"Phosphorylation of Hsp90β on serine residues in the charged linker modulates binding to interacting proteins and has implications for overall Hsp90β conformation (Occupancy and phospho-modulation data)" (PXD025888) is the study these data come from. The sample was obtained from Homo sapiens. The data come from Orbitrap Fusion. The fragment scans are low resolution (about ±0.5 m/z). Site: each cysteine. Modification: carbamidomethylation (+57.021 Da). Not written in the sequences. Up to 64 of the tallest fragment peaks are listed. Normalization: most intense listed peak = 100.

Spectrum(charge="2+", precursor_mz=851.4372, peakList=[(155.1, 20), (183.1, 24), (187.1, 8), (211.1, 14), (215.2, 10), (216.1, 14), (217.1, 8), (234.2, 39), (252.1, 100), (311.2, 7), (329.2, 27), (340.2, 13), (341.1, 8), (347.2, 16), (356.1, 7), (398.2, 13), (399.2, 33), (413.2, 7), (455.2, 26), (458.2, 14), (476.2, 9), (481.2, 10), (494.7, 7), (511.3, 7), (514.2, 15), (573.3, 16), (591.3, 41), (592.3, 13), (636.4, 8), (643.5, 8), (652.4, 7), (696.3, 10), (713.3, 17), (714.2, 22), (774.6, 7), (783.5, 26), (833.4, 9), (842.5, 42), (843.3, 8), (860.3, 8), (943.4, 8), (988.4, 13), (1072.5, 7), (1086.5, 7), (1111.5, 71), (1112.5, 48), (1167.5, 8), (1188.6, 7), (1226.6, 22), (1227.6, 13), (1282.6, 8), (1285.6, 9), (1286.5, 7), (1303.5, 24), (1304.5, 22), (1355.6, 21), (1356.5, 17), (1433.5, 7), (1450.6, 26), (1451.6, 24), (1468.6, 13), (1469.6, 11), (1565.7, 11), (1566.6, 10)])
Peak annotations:
y2+ 252.1
y10+ 1111.5
y10+ iso1 1112.5
parent-H2O++ 842.5
b5+ 591.3
b2+ 234.2
y3+ 399.2
b3-H2O+ 329.2
y14++ 783.5
b13+ 1450.6
b12+ 1303.5
y6+ 714.2
b12+ iso1 1304.5
y11+ 1226.6
y12+ 1355.6
y1+ 155.1
y12+ iso1 1356.5
b3+ 347.2
b5-H2O+ 573.3
y4+ 514.2
b4-H2O+ 458.2
b2-H2O+ 216.1
y13+ 1468.6
b5+ iso1 592.3
b9+ 988.4
y11+ iso1 1227.6
y13+ iso1 1469.6
y14+ 1565.7
y6-H2O+ 696.3
y14+ iso1 1566.6
b4+ 476.2
b12-H2O+ 1285.6
y8+ 943.4
b10-NH3+ 1072.5
b11+ 1188.6
b12++ 652.4
b13-NH3+ 1433.5
b9++ 494.7
Candidate: K[+8.0142]PIEDPANDTVDFPK[+8.0142] - very high, 99%
Mods: a heavy SILAC label on K1 and a heavy SILAC label on K15 | Molecular formula: C63[13C]12H116N14[15N]4O26 | Precursor mass error: +0.4 ppm | Bonds covered: 11 of 14 | Protein: Catenin delta-1 (CTNND1, O60716) | Location: 634-648 | Protein's organism: Homo sapiens | Precursor neutral mass: 1700.860 Da